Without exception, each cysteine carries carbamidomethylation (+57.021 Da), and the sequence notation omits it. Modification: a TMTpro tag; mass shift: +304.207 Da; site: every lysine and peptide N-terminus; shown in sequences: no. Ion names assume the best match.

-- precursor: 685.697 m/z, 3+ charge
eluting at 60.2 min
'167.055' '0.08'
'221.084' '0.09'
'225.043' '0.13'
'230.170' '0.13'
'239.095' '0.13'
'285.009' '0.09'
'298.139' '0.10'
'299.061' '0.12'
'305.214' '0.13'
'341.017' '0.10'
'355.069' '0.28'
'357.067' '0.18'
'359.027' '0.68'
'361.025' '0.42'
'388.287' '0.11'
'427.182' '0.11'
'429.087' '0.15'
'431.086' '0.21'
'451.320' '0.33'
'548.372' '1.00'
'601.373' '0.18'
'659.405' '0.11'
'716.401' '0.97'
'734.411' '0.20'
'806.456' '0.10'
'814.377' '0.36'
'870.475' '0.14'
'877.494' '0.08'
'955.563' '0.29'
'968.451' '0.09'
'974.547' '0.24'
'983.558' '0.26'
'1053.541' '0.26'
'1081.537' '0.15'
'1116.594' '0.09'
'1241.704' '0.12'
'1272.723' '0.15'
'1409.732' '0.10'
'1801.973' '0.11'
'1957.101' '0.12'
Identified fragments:
- 451.320: y_1
- 548.372: y_2
- 806.456: y_4
- 877.494: y_5
- 974.547: y_6
- 1241.704: y_9
- 814.377: b_4
- 968.451: b_6
- 1081.537: b_7
- 659.405: y_3-H2O
- 601.373: b_3-H3PO4
- 716.401: b_4-H3PO4
- 870.475: b_6-H3PO4
- 983.558: b_7-H3PO4
- 1409.732: b_11-H3PO4
- 1053.541: a_7
- 298.139: internal PAE
- 427.182: internal PAEE
- 305.214: tag ion
Candidates, best first: {"RAS[Phospho]DPGLPAEEPK": "secure, 99%"}
Molecular formula: C74[13C]14H146N19[15N]4O30P | Monoisotopic mass: 2054.0695 Da | Explained intensity: 56% | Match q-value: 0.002 | Taxon: Mus musculus | Measured neutral mass: 2054.069 Da | Peptide ends: one end was not made by the enzyme | Stretches of unproven order: R1-D4, P5-G6

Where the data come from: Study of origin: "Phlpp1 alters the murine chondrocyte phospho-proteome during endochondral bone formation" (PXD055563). The sample comes from Mus musculus. For digestion, trypsin was used. Instrument = Orbitrap Fusion Lumos.